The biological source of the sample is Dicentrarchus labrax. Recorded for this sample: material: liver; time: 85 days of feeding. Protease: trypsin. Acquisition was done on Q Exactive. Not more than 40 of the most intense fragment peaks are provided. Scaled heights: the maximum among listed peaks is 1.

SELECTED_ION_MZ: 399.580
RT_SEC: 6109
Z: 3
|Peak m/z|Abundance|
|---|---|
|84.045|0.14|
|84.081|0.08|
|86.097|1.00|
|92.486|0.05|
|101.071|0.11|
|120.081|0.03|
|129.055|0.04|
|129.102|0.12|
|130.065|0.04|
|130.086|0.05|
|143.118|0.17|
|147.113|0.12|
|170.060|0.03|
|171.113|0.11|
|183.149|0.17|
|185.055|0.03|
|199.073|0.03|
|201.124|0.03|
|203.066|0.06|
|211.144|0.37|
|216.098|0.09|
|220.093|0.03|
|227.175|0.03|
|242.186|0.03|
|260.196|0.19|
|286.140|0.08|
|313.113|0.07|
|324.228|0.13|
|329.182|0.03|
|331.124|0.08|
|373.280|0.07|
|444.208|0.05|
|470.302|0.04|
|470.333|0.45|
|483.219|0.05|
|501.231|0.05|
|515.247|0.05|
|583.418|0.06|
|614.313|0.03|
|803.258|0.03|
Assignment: AVDSQLLPLIK (almost certain)
Chemical formula: C55H97N13O16
Bonds covered: 8 of 10
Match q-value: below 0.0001
From protein: Large ribosomal subunit protein eL6 (A0A8C4E4Z1)
Location: 214-224
Precursor neutral mass: 1195.718 Da
Order not fixed by the main ion series: A1-V2, S4-Q5
Peaks accounted for:
84.05	immonium Q-17
84.08	immonium K-17
86.10	immonium L/I
101.07	immonium Q
129.10	y1-18
130.09	y1-17
143.12	a2
147.11	y1
171.11	b2
183.15	internal LP-28
185.06	internal DS-18
203.07	internal DS
211.14	internal LP
216.10	internal SQ
227.18	internal LL
242.19	y2-18
260.20	y2
286.14	b3
313.11	internal DSQ-18
324.23	internal LLP
329.18	internal SQL
331.12	internal DSQ
373.28	y3
444.21	internal DSQL
470.33	y4
483.22	b5-18
501.23	b5
583.42	y5
614.31	b6